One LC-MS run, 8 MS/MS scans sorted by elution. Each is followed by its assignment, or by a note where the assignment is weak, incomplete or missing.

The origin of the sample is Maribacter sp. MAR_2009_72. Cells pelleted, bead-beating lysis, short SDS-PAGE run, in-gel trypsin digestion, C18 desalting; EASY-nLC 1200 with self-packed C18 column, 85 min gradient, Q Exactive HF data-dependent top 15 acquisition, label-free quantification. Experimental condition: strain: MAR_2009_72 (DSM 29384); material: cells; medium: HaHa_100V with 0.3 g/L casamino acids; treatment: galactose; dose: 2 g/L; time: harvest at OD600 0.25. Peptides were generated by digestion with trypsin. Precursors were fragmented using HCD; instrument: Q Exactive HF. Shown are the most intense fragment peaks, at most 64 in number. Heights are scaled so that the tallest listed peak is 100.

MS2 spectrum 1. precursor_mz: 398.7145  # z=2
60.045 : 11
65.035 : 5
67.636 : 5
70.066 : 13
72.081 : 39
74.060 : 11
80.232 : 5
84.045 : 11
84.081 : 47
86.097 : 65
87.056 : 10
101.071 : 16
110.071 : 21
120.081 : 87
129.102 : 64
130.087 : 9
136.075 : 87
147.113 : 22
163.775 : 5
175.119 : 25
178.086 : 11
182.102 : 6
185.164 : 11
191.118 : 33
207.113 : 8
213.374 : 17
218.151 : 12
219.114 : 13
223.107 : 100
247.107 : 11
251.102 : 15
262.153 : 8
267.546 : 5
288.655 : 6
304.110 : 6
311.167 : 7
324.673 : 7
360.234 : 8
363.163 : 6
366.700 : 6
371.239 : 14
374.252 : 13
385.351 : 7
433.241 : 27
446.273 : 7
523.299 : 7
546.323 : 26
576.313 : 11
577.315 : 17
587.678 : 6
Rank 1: SYLSQAK
Conf.: 60%
Fragment ions:
  147.113 y1
  218.151 y2
  433.241 y4
  546.323 y5
  251.102 b2
  129.102 y1-H2O
  130.087 y1-NH3
  60.045 a1
  223.107 a2
  84.045 immonium Q-NH3
  84.081 immonium K-NH3
  86.097 immonium L/I
  101.071 immonium Q
  136.075 immonium Y

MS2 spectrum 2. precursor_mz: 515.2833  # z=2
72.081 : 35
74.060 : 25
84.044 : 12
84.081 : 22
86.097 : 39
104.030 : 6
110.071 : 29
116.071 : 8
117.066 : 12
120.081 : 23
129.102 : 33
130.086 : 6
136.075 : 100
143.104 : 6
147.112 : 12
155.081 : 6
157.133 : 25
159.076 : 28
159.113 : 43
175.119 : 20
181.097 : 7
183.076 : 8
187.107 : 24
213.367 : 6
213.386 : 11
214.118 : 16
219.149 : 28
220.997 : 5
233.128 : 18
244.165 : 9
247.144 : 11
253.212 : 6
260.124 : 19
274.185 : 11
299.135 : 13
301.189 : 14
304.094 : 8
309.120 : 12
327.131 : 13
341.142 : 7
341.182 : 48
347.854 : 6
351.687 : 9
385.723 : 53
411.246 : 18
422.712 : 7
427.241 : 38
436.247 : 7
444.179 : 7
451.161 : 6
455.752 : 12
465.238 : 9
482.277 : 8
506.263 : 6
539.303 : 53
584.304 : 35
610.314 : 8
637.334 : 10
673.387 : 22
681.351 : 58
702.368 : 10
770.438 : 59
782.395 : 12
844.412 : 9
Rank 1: TGTPSTALGPK
Conf.: 85%
Fragment ions:
  147.112 y1
  244.165 y2
  301.189 y3
  673.387 y7
  770.438 y8
  385.723 y8++
  436.247 y9++
  159.076 b2
  260.124 b3
  129.102 y1-H2O
  130.086 y1-NH3
  427.241 y9-H2O++
  455.752 y10-H2O++
  74.060 a1
  84.081 immonium K-NH3
  86.097 immonium L/I

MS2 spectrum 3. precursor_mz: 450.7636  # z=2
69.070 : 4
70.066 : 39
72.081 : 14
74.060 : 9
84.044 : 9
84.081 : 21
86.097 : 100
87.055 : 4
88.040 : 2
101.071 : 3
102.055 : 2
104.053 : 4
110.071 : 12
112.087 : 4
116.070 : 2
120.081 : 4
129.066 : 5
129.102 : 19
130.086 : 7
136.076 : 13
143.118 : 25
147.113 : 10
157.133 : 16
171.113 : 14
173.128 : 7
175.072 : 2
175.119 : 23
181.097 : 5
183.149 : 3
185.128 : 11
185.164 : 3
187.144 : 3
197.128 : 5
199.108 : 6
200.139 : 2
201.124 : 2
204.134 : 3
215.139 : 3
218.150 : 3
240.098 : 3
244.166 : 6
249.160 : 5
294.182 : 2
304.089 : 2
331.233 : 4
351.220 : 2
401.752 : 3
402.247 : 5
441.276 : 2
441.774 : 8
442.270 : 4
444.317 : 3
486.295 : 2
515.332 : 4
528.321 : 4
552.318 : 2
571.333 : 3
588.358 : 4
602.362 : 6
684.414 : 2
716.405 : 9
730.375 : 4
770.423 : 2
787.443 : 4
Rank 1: IANSLNLR
Conf.: 85%
Fragment ions:
  175.119 y1
  402.247 y3
  515.332 y4
  602.362 y5
  716.405 y6
  787.443 y7
  185.128 b2
  770.423 y7-NH3
  157.133 a2
  86.097 immonium L/I
  87.055 immonium N
  112.087 immonium R-NH3

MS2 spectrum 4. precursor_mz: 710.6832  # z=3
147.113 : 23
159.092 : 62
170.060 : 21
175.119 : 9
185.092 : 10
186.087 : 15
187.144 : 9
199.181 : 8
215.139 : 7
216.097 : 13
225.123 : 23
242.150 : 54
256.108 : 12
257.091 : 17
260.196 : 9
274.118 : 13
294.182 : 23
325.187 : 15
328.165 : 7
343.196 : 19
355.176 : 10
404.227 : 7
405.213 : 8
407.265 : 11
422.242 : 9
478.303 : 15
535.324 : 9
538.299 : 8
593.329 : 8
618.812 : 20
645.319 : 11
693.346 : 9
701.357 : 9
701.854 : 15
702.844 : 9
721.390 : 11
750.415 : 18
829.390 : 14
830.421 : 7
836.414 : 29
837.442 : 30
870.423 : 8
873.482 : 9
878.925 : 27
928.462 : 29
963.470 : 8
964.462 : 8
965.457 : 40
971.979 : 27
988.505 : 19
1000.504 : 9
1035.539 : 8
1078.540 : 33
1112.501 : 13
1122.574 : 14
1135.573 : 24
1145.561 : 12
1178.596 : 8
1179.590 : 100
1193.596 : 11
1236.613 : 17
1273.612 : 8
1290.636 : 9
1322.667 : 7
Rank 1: unassigned

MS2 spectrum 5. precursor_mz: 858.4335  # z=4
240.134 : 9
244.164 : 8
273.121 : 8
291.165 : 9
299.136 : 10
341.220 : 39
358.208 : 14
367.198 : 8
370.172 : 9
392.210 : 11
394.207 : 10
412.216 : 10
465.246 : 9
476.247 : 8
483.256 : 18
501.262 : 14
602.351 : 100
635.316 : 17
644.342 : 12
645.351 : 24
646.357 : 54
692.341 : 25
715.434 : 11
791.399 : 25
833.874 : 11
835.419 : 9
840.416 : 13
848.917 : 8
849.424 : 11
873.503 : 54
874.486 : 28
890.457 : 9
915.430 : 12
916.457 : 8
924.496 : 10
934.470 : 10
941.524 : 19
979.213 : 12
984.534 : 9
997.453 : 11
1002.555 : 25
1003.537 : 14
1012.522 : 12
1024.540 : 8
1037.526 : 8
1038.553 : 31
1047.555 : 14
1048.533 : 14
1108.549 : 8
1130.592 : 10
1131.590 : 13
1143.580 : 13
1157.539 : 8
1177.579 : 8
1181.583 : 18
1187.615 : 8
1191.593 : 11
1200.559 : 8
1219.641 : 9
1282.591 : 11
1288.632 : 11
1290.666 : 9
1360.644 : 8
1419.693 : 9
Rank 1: no reliable match

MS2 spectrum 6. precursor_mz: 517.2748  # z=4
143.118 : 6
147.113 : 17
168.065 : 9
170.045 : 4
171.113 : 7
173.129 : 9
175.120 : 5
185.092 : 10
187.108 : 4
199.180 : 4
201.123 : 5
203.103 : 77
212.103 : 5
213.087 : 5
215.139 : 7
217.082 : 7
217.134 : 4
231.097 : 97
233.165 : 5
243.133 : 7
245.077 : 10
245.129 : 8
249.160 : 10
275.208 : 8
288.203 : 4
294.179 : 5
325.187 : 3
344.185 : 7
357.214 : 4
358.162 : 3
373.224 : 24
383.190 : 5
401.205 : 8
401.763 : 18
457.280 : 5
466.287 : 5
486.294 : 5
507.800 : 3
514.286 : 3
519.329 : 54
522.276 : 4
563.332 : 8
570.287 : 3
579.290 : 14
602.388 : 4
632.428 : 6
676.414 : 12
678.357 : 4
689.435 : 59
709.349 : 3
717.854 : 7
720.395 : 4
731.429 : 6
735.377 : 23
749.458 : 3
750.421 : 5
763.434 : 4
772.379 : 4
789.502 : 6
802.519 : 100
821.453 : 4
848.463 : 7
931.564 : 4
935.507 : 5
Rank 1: no peptide assigned

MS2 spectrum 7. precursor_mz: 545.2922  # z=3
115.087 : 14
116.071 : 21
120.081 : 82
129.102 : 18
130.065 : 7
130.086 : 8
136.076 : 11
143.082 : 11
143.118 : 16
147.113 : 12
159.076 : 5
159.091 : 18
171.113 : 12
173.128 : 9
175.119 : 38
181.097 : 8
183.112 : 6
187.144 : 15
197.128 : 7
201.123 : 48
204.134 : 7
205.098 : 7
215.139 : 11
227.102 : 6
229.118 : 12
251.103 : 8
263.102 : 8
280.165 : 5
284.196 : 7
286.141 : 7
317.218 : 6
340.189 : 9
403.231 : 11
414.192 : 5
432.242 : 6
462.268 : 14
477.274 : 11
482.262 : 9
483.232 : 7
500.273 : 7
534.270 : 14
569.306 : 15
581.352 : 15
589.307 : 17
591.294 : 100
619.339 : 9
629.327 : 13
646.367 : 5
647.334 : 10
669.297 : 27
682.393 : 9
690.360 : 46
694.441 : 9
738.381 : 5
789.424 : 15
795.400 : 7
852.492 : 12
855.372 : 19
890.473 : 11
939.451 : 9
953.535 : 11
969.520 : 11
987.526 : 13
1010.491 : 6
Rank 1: no peptide assigned
A peptide near this m/z would explain some peaks: ADNRPDWMQLTGLIHDLGK, charge 4, m/z 545.78; its peaks: y1 147.113, y2 204.134, y3 317.218, y4 432.242, y5 569.306, b6 669.297, y6 682.393, y8 852.492, b7 855.372, y9 953.535

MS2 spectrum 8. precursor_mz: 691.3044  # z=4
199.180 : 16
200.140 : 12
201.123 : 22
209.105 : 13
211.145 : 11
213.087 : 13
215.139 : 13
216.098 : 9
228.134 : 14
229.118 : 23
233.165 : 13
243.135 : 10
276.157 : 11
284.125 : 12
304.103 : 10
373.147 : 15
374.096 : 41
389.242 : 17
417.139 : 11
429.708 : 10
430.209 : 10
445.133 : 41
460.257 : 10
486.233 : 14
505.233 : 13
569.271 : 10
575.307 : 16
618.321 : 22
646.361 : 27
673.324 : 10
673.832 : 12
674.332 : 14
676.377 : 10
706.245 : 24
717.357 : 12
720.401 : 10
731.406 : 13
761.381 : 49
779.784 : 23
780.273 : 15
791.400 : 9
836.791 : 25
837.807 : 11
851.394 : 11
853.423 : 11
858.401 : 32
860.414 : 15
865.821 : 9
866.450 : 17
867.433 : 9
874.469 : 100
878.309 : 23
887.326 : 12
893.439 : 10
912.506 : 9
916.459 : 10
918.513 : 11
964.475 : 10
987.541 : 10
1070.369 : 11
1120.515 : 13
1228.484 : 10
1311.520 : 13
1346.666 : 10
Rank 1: unidentified
A peptide near this m/z would explain some peaks: LDEIDHQILDM[+15.9949]LIDNTR, charge 3, m/z 690.68; its peaks: b2 229.118, y4 505.233, y5 618.321, y6 731.406, b7 851.394, b8 964.475